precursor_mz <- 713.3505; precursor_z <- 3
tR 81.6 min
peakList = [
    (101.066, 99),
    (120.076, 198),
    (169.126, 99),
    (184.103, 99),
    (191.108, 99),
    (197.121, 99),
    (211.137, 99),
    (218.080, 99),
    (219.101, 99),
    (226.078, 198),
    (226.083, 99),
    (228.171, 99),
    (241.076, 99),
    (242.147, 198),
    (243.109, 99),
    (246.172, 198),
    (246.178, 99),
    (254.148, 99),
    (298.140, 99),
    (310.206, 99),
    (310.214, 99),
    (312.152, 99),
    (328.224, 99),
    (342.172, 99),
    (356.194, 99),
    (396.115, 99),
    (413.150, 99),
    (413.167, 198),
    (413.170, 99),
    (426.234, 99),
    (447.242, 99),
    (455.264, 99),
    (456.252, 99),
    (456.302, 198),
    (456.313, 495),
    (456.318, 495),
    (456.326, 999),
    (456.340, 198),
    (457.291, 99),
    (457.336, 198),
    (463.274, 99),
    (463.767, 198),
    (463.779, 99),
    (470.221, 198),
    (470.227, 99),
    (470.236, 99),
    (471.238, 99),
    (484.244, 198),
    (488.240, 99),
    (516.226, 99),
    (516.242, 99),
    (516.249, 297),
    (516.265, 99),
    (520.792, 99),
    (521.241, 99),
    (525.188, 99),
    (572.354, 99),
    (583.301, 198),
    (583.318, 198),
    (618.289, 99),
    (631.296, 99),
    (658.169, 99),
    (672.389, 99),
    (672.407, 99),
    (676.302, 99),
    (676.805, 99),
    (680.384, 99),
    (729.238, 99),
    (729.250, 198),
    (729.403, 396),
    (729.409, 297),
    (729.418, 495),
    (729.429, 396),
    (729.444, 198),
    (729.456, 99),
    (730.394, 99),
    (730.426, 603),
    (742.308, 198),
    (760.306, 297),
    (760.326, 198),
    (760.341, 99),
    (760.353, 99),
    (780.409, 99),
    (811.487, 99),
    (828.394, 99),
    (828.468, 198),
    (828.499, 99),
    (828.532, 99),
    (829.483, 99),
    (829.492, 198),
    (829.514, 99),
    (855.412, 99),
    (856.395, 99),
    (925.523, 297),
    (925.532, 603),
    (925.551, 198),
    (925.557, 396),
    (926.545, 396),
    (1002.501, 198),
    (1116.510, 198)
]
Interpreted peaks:
y(2)+: 246.178
y(4)+: 456.318
y(6)+: 672.389
y(7)+: 729.418
y(8)+: 828.468
y(9)+: 925.532
y(9)++: 463.274
b(6)+: 729.250
y(2)-H2O+: 228.171
b(5)-H3PO4+: 516.242
b(7)-H3PO4+: 760.306
y(9)++ isotope: 463.779
Call: AFDS[Phospho]LDEIQNPVGTDPLVK
Confidence in the match: 99%
PTMs: phosphorylation on S4
Chemical formula: C91H145N22O35P
Calculated mass: 2136.9980 Da
Matched intensity: 17%
Cleavages seen: 7 of 18
Organism: Chlamydomonas reinhardtii
Neutral mass: 2137.030 Da
Residues the ladder does not order: A1-D6, E7-N10, T14-D15, P16-L17, V18-K19

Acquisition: This one is from Chlamydomonas reinhardtii. Proteins were proteolysed with trypsin. What were the spectra measured on? TripleTOF 5600.